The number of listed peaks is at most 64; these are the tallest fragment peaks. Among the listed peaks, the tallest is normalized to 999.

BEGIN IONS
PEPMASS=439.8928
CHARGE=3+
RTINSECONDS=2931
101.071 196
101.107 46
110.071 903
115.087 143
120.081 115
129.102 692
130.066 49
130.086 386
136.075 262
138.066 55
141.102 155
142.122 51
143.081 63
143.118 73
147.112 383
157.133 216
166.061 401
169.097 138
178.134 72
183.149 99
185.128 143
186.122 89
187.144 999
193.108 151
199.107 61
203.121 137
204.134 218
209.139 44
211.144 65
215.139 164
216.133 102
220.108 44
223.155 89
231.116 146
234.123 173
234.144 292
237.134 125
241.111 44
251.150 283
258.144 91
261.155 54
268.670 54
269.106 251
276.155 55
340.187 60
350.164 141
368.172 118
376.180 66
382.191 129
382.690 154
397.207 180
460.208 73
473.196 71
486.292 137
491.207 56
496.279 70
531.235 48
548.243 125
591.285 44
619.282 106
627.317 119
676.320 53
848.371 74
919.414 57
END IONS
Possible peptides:
* TLLAAGDK[+57.0215]DGDGK (0.80)
* TLLAAGD[+57.0215]KDGDGK (0.05)
The peaks do not settle the modification site.
Precursor neutral mass: 1316.657 Da
Explained peaks (top candidate): 101.107 [imm K]; 129.102 [y1-H2O]; 130.086 [y1-NH3]; 147.112 [y1]; 186.122 [y2-H2O]; 187.144 [a2]; 204.134 [y2]; 215.139 [b2]; 376.180 [y4]; 460.208 [y9++]; 473.196 [y5-H2O]; 491.207 [y5]; 676.320 [y6]; 848.371 [y8]; 919.414 [y9]

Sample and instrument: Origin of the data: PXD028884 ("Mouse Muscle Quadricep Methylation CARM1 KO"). Source organism: Mus musculus. The sample: material: quadriceps muscle; genotype: CARM1 muscle knockout; extract: monomethyl arginine immunoaffinity enrichment. Enzymatic digestion was performed using trypsin. Instrument = Q Exactive HF; fragmentation = HCD.